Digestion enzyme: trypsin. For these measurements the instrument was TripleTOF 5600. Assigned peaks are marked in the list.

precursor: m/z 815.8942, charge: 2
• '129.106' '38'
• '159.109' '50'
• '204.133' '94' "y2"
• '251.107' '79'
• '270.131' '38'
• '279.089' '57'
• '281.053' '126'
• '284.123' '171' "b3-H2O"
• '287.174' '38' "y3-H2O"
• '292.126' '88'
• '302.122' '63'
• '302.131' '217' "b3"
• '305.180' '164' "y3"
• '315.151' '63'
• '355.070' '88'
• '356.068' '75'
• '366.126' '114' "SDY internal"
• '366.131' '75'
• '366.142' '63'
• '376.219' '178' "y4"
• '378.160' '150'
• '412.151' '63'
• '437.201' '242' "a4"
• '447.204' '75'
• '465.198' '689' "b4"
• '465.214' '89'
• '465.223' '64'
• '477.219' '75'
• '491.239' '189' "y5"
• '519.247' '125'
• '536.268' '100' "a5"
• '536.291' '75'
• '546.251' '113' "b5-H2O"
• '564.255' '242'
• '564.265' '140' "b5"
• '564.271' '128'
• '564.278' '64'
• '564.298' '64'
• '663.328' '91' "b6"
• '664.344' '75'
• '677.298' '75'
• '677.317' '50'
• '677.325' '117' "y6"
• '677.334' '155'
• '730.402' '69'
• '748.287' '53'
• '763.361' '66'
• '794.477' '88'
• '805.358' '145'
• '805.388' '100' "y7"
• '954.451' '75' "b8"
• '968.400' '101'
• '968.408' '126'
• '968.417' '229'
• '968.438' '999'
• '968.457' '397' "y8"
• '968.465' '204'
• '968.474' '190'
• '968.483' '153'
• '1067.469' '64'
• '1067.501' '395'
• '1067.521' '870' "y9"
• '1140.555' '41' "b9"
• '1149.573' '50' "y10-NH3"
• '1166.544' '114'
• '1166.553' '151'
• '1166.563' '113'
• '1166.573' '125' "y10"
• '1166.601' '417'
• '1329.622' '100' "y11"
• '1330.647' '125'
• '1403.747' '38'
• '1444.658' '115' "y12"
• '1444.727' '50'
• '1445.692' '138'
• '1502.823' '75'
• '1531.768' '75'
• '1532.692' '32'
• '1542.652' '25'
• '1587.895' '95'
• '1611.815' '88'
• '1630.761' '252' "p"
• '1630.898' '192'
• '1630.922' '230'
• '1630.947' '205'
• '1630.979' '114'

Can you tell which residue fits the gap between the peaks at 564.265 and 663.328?
Between the peaks lies a gap of 99.063, matching valine (V), for which the residue mass is 99.068.

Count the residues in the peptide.
14 residues in total.

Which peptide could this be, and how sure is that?
VSDYVVYQWDATGK 99%